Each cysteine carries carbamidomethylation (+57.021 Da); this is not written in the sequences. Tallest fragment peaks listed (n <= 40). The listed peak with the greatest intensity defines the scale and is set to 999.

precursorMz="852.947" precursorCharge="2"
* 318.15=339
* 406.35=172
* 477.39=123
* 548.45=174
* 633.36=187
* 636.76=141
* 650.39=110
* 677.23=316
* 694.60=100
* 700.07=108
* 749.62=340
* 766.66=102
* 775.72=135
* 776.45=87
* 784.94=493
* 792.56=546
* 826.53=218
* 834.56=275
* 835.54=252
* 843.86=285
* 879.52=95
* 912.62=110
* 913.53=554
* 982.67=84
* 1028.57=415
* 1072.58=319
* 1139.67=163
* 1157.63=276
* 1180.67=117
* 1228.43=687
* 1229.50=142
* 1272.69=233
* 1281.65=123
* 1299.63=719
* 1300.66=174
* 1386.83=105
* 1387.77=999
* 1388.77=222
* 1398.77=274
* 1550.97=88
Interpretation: K[Label:13C(6)15N(2)]AVVAAEDSGK[Label:13C(6)15N(2)]AEDYK[Label:13C(6)15N(2)], probability 0.99
PTMs: a heavy SILAC label on K1, a heavy SILAC label on K11 and a heavy SILAC label on K16
Theoretical neutral mass: 1703.8792 Da
Intensity explained: 75%
Bond coverage: 13 of 15
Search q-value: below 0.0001
Source protein: Uncharacterized protein SAV0968 (SAV0968, Q99VC2)
Location: 62-77
Protein's organism: Staphylococcus aureus
Order taken from the database: G10-K11, A12-E13
Peak annotations: {"y(2)+": 318.15, "b(4)+": 406.35, "b(5)+": 477.39, "b(6)+": 548.45, "y(5)+": 633.36, "y(12)++": 650.39, "b(14)++": 694.60, "y(13)++": 700.07, "y(14)++": 749.62, "y(15)++": 784.94, "b(8)+": 792.56, "y(7)+": 826.53, "parent-H2O++": 843.86, "b(9)+": 879.52, "y(8)+": 913.53, "y(9)+": 1028.57, "b(11)+": 1072.58, "y(10)-H2O+": 1139.67, "y(10)+": 1157.63, "b(13)+": 1272.69, "y(12)-H2O+": 1281.65, "y(12)+": 1299.63, "y(12)+ 13C": 1300.66, "b(14)+": 1387.77, "b(14)+ 13C": 1388.77, "y(13)+": 1398.77, "b(15)+": 1550.97}

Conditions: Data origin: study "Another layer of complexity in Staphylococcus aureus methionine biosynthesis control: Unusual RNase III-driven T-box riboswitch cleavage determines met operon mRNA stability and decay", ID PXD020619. Source species: Staphylococcus aureus subsp. aureus str. Newman. Sample details: strain: Newman; material: cells; medium: chemically defined medium without methionine; treatment: methionine addition after methionine deprivation; dose: 10 mM methionine. Protein digestion was performed with trypsin. Fragment masses are of low resolution, good to about 0.5 m/z.